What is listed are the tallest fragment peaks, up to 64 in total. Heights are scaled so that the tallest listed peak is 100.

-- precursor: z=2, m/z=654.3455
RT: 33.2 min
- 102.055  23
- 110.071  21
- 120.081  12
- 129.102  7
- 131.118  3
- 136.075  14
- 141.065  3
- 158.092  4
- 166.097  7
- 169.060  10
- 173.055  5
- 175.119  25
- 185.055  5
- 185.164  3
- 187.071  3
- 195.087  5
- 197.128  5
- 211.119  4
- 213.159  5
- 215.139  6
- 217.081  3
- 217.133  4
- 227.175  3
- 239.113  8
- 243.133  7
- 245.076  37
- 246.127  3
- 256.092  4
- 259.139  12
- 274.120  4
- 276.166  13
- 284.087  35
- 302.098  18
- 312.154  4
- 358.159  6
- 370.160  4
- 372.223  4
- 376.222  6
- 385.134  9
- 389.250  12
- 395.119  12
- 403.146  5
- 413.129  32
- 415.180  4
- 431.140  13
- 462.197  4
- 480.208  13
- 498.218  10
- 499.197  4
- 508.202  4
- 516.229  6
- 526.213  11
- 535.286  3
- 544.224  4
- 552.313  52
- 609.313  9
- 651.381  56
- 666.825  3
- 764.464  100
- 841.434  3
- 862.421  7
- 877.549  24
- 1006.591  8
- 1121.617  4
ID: EGDEILVYITR, confident, 99%
Formula: C58H94N14O20
Monoisotopic mass: 1306.6769 Da
Share of listed intensity explained: 77%
Bonds covered: 9 of 10
From protein: 4-hydroxy-3-methylbut-2-enyl diphosphate reductase (ispH, L7VNY7)
Observed mass: 1306.676 Da
Explained peaks:
- 102.055  23 <a1>
- 110.071  21 <?>
- 120.081  12 <?>
- 129.102  7 <?>
- 131.118  3 <?>
- 136.075  14 <Imm-Y>
- 141.065  3 <?>
- 158.092  4 <y1-NH3>
- 166.097  7 <?>
- 169.060  10 <b2-H2O>
- 173.055  5 <internal-GD>
- 175.119  25 <y1>
- 185.055  5 <?>
- 185.164  3 <internal-LV-CO>
- 187.071  3 <b2>
- 195.087  5 <?>
- 197.128  5 <internal-IT-H2O>
- 211.119  4 <?>
- 213.159  5 <internal-LV>
- 215.139  6 <internal-IT>
- 217.081  3 <internal-DE-CO>
- 217.133  4 <?>
- 227.175  3 <internal-IL>
- 239.113  8 <?>
- 243.133  7 <internal-EI>
- 245.076  37 <internal-DE>
- 246.127  3 <?>
- 256.092  4 <?>
- 259.139  12 <y2-NH3>
- 274.120  4 <?>
- 276.166  13 <y2>
- 284.087  35 <b3-H2O>
- 302.098  18 <b3>
- 312.154  4 <?>
- 358.159  6 <internal-DEI>
- 370.160  4 <?>
- 372.223  4 <y3-NH3>
- 376.222  6 <internal-LVY>
- 385.134  9 <?>
- 389.250  12 <y3>
- 395.119  12 <?>
- 403.146  5 <a4>
- 413.129  32 <b4-H2O>
- 415.180  4 <internal-GDEI>
- 431.140  13 <b4>
- 462.197  4 <?>
- 480.208  13 <?>
- 498.218  10 <?>
- 499.197  4 <?>
- 508.202  4 <?>
- 516.229  6 <a5>
- 526.213  11 <b5-H2O>
- 535.286  3 <y4-NH3>
- 544.224  4 <b5>
- 552.313  52 <y4>
- 609.313  9 <?>
- 651.381  56 <y5>
- 666.825  3 <?>
- 764.464  100 <y6>
- 841.434  3 <?>
- 862.421  7 <?>
- 877.549  24 <y7>
- 1006.591  8 <y8>
- 1121.617  4 <y9>

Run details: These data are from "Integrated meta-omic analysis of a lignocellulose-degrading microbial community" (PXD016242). Digestion enzyme: trypsin. Fragmentation by HCD; spectra measured on Q Exactive.